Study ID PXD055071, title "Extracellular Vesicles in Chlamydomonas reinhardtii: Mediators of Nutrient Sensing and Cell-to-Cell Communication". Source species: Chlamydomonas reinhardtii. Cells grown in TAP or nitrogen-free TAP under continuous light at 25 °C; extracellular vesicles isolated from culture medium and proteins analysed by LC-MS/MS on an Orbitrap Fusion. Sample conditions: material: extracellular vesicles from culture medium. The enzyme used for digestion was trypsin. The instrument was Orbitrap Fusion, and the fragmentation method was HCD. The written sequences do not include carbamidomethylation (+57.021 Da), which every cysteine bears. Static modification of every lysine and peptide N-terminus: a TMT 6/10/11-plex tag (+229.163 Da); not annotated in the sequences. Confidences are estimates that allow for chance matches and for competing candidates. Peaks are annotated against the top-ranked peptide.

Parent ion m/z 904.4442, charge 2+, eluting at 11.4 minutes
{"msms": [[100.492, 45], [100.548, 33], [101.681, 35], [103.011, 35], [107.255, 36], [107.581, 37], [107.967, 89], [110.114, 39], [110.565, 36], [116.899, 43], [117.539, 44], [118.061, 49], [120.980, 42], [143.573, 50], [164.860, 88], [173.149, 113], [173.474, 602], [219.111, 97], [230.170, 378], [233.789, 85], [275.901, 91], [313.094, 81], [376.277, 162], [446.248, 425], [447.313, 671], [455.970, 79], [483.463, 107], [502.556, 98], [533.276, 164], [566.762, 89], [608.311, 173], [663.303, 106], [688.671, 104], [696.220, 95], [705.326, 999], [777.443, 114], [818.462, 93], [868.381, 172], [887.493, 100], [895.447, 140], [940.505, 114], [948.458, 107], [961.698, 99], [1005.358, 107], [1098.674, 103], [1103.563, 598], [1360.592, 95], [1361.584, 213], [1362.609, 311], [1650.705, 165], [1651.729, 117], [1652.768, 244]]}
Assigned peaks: whole tag 230.170, y1 376.277, b2 446.248, y2 447.313, b3 533.276, b5 705.326, y5 777.443, b6 868.381, precursor-H2O^2 895.447, y6 940.505, y7 1103.563, b10 1361.584
ID: TDSGN(deam)YYQSDAK
How sure: 0.99
Formula: C72[13C]8H120N16[15N]2O29 | Share of listed intensity explained: 50% | Protein: Uncharacterized protein (CHLRE_13g577352v5, A0A2K3D081) | Protein positions: 608-619 | Organism: Chlamydomonas reinhardtii | Order not fixed by the main ion series: T1-D2, G4-N5, Q8-D10